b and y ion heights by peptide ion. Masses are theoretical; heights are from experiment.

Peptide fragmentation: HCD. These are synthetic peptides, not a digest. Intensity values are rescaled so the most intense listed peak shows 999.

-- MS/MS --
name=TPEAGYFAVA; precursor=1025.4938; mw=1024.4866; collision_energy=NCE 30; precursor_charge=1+
Mass|INTENSITY|annotation
199.108|649|b2
328.150|830|b3
399.187|571|b4
456.209|753|b5
619.272|999|b6
766.341|584|b7
837.378|804|b8
936.446|350|b9

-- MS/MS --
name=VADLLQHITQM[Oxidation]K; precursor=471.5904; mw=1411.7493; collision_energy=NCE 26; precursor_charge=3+
Mass|INTENSITY|annotation
147.113|20|y1
171.113|220|b2
286.140|70|b3
294.148|30|y2
387.202|40|y6++
399.224|10|b4
422.207|20|y3
451.232|30|y7++
507.774|140|y8++
523.254|90|y4
564.316|180|y9++
621.829|999|y10++
636.339|50|y5
657.348|989|y11++
773.397|100|y6
901.456|50|y7
1014.540|10|y8

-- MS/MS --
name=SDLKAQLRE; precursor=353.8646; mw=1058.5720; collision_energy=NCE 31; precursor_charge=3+
Mass|INTENSITY|annotation
148.060|160|y1
203.066|80|b2
304.162|60|y2
316.150|70|b3
372.722|400|y6++
417.246|130|y3
429.264|130|y7++
486.777|50|y8++
545.304|220|y4
616.341|999|y5
744.436|200|y6

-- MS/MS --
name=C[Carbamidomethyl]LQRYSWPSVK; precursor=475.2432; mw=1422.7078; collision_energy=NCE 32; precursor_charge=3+
Mass|INTENSITY|annotation
147.113|559|y1
215.637|170|y4++
246.181|260|y2
274.122|150|b2
279.644|100|b4++
333.213|210|y3
361.176|50|b5++
402.181|40|b3
404.692|50|b6++
430.266|999|y4
497.732|30|b7++
511.775|100|y8++
558.282|170|b4
575.804|899|y9++
616.345|130|y5
632.346|430|y10++
703.377|100|y6
721.345|280|b5
808.377|370|b6
866.441|40|y7
994.456|160|b7
1178.541|30|b9